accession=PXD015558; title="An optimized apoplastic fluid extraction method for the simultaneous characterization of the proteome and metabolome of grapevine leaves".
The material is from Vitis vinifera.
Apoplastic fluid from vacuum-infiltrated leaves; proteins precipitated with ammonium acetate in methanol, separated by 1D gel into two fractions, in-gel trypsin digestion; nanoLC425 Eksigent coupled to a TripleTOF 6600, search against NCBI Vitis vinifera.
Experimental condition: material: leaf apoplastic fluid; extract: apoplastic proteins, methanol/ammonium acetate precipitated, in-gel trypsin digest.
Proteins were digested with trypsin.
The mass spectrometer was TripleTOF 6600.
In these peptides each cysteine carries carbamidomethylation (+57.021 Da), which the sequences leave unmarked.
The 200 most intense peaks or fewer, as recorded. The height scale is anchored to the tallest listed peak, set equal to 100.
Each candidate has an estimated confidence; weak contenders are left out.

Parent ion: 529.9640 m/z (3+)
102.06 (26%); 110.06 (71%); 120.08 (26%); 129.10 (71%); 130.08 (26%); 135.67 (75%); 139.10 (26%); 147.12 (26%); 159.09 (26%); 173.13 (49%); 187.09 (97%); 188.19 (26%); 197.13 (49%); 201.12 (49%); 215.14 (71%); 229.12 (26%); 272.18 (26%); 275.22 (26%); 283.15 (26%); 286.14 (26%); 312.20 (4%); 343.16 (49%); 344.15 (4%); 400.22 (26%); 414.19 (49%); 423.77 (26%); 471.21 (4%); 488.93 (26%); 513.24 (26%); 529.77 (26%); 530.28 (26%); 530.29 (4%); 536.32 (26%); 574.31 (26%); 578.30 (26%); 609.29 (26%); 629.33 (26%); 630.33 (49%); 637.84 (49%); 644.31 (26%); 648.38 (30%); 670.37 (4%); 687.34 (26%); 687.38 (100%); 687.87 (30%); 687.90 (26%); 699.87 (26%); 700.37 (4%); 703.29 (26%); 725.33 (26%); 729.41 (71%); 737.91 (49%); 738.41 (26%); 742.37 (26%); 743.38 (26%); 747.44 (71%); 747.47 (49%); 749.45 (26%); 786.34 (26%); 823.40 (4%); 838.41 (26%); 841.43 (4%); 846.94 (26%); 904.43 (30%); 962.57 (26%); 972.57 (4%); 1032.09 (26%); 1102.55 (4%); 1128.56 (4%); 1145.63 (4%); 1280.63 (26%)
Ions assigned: 147.12 -> y1+ +K; 275.22 -> y2+ +K; 648.38 -> y5+ +EMI; 747.44 -> y6+ +V; 423.77 -> y7++ +V; 1145.63 -> y10+ +NAN; 637.84 -> y11++ +E; 687.38 -> y12++ +V; 737.91 -> y13++ +T; 215.14 -> b2+ +IT; 742.37 -> b7+; 841.43 -> b8+ +V; 129.10 -> y1-H2O+; 729.41 -> y6-H2O+; 629.33 -> y11-NH3++; 197.13 -> b2-H2O+; 725.33 -> b7-NH3+; 823.40 -> b8-H2O+; 343.16 -> internal VEN; 687.87 -> y12++ isotope; 738.41 -> y13++ isotope
Shortlist:
- ITVENANVVEMIKK (0.99)
Modified residues: none
Calculated monoisotopic mass: 1586.8702 Da
Precursor mass error: -0.0 ppm